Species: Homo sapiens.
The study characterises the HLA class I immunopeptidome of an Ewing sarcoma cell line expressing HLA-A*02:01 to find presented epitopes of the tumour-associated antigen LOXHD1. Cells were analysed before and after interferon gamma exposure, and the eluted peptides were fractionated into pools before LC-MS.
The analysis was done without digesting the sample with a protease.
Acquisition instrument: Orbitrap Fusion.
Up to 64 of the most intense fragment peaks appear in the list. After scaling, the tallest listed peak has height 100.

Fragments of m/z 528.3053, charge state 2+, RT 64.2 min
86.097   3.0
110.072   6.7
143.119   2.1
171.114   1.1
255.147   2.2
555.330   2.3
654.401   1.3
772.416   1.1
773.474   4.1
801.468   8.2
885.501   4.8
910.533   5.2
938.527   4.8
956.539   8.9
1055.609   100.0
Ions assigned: {"y2": 255.147, "y6": 772.416, "y7": 885.501, "y8": 956.539, "b2": 171.114, "b5": 555.330, "b6": 654.401, "b7": 801.468, "b8": 938.527, "a2": 143.119, "a7": 773.474, "a8": 910.533, "precursor": 1055.609, "imm L/I": 86.097, "imm H": 110.072}
Candidates, best first:
* VALDRVFHV (confident, 99%)
Calculated monoisotopic mass: 1054.5924 Da
Explained intensity: 100%
Protein: Thyroid receptor-interacting protein 6 (TRIP6, Q15654)
Protein positions: 294-302
Organism: Homo sapiens